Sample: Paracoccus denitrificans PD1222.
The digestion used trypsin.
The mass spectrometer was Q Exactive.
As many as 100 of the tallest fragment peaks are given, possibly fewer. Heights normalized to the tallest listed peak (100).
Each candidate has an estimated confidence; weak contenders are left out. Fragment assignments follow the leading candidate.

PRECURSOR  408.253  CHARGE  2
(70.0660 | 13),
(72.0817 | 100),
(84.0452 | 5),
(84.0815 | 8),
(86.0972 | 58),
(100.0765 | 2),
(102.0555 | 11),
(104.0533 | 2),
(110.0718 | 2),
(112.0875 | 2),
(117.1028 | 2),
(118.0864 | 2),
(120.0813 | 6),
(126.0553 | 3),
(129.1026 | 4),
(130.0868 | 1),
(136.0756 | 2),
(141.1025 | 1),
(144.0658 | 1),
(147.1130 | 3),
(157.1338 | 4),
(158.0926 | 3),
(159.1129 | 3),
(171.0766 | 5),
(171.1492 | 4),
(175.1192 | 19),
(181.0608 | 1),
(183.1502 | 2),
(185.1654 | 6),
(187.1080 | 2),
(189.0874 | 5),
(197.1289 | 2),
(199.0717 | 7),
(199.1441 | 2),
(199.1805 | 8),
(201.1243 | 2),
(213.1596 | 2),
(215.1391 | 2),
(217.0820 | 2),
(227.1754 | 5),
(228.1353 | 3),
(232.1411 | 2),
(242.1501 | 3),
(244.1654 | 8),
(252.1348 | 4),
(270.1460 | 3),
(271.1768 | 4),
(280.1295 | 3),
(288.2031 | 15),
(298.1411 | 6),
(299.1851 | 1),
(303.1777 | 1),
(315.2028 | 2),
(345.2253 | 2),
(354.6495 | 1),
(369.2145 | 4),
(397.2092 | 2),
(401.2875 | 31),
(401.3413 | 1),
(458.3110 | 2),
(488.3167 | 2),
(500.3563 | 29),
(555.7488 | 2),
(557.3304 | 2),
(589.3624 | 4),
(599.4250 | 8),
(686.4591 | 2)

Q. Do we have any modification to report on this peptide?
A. No.

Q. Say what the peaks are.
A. 72.0817 [imm. V]; 84.0452 [imm. E-18]; 86.0972 [imm. L/I]; 102.0555 [a1]; 112.0875 [imm. R-17]; 158.0926 [y1-17]; 159.1129 [int SV-28]; 171.1492 [int VV-28]; 175.1192 [y1]; 185.1654 [int VI-28]; 187.1080 [int SV]; 189.0874 [a2]; 199.0717 [b2-18]; 199.1441 [int VV]; 199.1805 [int IL-28]; 213.1596 [int VI]; 217.0820 [b2]; 227.1754 [int IL]; 271.1768 [y2-17]; 288.2031 [y2]; 298.1411 [b3-18]; 397.2092 [b4-18]; 401.2875 [y3]; 500.3563 [y4]; 599.4250 [y5]; 686.4591 [y6]

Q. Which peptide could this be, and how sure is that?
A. ESVVILR
How sure: very strong, 99%

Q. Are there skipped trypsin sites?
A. No.

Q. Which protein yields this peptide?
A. Plasmid stabilization system (Pden_0144, A1AYB7), residues 81 to 87.